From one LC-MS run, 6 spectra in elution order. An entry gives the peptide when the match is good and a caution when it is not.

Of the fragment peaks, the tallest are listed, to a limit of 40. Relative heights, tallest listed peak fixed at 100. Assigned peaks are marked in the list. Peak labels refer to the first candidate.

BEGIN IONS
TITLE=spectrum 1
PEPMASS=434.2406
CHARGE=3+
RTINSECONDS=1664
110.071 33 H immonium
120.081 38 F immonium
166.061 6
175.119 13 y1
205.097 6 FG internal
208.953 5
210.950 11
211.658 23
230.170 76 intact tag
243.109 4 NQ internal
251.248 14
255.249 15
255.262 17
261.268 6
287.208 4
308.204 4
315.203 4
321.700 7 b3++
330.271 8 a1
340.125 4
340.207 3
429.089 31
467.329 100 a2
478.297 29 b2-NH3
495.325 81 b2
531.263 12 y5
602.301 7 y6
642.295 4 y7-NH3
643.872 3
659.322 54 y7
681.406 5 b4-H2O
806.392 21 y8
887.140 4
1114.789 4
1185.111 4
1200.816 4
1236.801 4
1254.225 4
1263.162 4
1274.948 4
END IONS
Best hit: K[+229.1629]HFGAGGNQR (prob. 0.85)
Monoisotopic mass: 1299.6999 Da
Backbone bonds with an ion: 5 of 9

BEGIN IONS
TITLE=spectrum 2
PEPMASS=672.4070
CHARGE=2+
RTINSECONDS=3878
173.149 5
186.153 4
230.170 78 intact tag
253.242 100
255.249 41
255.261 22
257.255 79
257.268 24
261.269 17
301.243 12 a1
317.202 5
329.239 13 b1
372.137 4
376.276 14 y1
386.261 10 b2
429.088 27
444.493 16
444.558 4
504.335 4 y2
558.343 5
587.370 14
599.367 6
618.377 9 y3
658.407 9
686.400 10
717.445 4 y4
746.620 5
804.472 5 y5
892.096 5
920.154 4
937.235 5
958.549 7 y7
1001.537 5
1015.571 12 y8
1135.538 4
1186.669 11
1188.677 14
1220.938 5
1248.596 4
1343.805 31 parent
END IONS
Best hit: [+229.1629]-VGPGSVNQK[+229.1629] (prob. 0.90)
Monoisotopic mass: 1342.7974 Da
Backbone bonds with an ion: 7 of 8

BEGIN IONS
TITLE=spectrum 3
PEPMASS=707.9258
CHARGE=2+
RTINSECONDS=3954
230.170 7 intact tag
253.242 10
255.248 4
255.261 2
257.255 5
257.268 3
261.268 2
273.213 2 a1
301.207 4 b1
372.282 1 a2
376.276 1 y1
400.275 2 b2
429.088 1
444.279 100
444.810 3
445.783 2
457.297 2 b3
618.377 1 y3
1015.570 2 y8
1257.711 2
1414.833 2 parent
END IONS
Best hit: [+229.1629]-AVGPGSVNQK[+229.1629] (prob. 0.80)

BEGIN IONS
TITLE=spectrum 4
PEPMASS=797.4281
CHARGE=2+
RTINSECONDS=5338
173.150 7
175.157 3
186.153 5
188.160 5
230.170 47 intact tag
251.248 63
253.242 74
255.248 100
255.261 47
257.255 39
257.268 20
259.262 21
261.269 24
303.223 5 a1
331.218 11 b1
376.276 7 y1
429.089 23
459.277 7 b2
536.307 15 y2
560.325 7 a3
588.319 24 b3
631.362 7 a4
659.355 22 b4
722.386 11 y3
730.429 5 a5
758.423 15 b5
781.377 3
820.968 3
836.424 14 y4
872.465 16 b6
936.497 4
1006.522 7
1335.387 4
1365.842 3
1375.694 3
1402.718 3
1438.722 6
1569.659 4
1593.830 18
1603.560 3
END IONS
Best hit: [+229.1629]-TQEAVNWC[+57.0215]K[+229.1629] (prob. 0.99)
Monoisotopic mass: 1592.8387 Da
Backbone bonds with an ion: 8 of 8

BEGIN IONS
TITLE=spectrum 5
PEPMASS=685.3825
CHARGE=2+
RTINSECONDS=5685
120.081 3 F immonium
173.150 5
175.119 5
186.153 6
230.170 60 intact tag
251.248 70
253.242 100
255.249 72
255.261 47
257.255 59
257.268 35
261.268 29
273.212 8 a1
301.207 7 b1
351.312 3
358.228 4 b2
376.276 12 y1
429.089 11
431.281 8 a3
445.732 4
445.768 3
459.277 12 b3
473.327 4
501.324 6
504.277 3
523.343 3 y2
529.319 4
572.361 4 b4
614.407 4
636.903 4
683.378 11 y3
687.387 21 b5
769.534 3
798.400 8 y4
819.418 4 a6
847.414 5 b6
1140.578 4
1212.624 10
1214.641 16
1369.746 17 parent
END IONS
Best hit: [+229.1629]-AGTIDC[+57.0215]FK[+229.1629] (prob. 0.99)
Monoisotopic mass: 1368.7477 Da
Backbone bonds with an ion: 7 of 7

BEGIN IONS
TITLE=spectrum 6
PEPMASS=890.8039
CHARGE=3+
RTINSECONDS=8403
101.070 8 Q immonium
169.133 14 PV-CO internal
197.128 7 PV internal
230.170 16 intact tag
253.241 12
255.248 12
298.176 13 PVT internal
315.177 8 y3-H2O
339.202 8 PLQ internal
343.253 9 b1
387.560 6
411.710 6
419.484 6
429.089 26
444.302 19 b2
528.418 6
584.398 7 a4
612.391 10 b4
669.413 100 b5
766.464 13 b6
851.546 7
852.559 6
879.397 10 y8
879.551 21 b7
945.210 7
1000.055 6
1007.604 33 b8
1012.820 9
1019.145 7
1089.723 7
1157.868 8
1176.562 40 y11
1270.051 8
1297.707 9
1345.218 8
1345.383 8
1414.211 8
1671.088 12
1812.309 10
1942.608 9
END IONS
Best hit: [+229.1629]-LTPAGPLQITTGDPVTVEC[+57.0215]SATGR (prob. 0.90)
Monoisotopic mass: 2669.3897 Da
Backbone bonds with an ion: 9 of 23

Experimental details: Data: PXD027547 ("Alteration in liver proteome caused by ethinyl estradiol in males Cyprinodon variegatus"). Organism: Cyprinodon variegatus. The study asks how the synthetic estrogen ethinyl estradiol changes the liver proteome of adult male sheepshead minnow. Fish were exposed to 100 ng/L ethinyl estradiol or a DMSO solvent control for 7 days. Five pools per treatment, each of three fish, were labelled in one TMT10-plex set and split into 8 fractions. Enzymatic digestion was performed using trypsin. MS used: LTQ Orbitrap Elite.